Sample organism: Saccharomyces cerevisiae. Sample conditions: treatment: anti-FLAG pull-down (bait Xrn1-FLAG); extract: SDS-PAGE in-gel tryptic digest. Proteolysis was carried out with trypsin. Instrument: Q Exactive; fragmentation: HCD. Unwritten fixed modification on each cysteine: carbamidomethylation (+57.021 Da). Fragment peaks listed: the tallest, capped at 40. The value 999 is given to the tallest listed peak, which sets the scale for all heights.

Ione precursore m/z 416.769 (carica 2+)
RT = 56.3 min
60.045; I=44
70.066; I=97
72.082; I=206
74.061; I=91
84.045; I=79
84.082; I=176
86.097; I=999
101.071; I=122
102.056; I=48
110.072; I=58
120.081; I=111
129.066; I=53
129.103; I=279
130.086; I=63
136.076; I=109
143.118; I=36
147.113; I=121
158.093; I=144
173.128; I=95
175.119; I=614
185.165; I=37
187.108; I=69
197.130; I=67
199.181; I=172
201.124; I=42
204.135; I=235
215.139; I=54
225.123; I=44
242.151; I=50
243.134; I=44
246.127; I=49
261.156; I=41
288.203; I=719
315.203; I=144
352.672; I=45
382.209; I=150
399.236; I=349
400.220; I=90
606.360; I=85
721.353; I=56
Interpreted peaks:
147.113  y1
315.203  y3
606.360  y5
129.103  y1-H2O
130.086  y1-NH3
201.124  y2-NH3
199.181  a2
70.066  immonium P
84.082  immonium K-NH3
86.097  immonium L/I
136.076  immonium Y
Likeliest peptide: LLYKPAK
P(correct): 85%
Other contenders: another sequence or form, 15%
PTMs: none | Backbone bonds with an ion: 3 of 6 | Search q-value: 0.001 | Protein: ATP-dependent RNA helicase DRS1 (DRS1, P32892) | Protein's organism: Saccharomyces cerevisiae